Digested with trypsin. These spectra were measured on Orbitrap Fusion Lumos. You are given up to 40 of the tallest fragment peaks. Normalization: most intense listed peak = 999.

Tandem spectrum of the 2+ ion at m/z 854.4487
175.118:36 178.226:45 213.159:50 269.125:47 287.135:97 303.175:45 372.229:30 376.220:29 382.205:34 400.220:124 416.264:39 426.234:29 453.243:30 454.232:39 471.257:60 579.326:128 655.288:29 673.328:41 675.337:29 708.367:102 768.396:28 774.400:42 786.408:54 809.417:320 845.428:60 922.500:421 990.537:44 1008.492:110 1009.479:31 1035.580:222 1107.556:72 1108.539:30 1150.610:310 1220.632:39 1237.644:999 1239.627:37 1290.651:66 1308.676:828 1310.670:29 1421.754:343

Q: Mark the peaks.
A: 175.12 y1; 303.18 y2; 416.26 y3; 579.33 y4; 708.37 y5; 809.42 y6; 922.50 y7; 1035.58 y8; 1150.61 y9; 1237.64 y10; 1308.68 y11; 1421.75 y12; 287.14 b3; 400.22 b4; 471.26 b5; 786.41 b8; 1220.63 y10-NH3; 269.13 b3-H2O; 382.21 b4-H2O; 453.24 b5-H2O; 454.23 b5-NH3; 768.40 b8-H2O

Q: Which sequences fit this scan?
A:
- ASQLASDILTEYLQR | 99%